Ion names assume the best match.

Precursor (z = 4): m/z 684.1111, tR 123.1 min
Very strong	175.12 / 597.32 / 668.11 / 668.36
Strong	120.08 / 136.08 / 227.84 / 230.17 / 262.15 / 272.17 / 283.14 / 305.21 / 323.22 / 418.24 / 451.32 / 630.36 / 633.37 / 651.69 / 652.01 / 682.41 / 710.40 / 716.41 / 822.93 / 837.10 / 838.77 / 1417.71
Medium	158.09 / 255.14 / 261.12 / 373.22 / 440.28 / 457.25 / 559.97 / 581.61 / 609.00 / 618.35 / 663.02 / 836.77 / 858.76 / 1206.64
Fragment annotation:
mz,ion
175.12,y1 +R
633.37,y5
418.24,b5^3
559.97,b9^3
609.00,b10^3 +F
652.01,b11^3 +E
158.09,y1-NH3
716.41,y6-CH4SO
1417.71,y12-CH4SO
618.35,b5-NH3^2
668.11,parent-CH4SO^4
120.08,Imm-F
136.08,Imm-Y
305.21,intact tag
668.36,parent-CH4SO^4 isotope
Call: [+304.2071]-EK[+304.2071]DRDPEAQFEM[+15.9949]PYVVR
Match confidence: 0.90
Modified residues: a TMTpro tag on the N-terminus, a TMTpro tag on K2 and oxidation on M12; Formula: C108[13C]14H191N27[15N]4O37S; Monoisotopic mass: 2732.4089 Da; Mass error: +2.3 ppm; Share of listed intensity explained: 45%; Precursor neutral mass: 2732.415 Da

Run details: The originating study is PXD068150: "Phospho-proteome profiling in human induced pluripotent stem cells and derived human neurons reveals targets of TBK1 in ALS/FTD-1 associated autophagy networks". The sample derives from Homo sapiens. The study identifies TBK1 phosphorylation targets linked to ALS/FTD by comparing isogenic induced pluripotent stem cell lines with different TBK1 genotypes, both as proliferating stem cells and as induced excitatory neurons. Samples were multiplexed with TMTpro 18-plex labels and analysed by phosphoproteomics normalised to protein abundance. Experimental condition: method: TMTpro 18-plex, Orbitrap HCD MS2. The protease used was trypsin. For these spectra the fragmentation method was HCD.